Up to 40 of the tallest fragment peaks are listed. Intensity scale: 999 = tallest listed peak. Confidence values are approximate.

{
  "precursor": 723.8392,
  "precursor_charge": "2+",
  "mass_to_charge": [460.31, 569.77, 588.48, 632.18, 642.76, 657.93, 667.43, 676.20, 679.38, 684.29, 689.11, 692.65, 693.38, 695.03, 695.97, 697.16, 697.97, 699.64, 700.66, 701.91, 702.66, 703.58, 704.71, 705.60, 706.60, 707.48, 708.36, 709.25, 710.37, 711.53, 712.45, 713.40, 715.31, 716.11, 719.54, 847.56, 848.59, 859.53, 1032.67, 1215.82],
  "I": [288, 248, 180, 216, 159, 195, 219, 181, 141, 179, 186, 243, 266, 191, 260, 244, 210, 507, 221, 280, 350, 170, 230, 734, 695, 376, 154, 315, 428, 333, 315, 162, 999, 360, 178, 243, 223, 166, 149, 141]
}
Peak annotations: 460.31 = y4, 588.48 = y5, 667.43 = y12++, 710.37 = b7-H2O, 715.31 = precursor-H2O++, 719.54 = y6, 847.56 = y7, 859.53 = b8, 1032.67 = y9
Proposed peptides: {"LADDNAQMQEVGR": "very strong"}
Calculated monoisotopic mass: 1445.6569 Da; Precursor mass error: +4.8 ppm; Matched intensity: 25%; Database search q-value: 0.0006; Measured neutral mass: 1445.664 Da; Residues whose order the peaks leave open: A2-D4, N5-A6, E10-R13

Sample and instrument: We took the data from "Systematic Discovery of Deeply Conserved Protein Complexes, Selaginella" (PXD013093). The biological material was derived from Selaginella moellendorffii. Recorded for this sample: run type: fraction series; material: green tissue; extract: native protein extract, size exclusion chromatography; fraction: SEC fraction 04. For digestion, trypsin was used. Acquisition was done on Orbitrap Fusion Lumos. Fragments were measured at unit resolution, so match them within 0.5 m/z.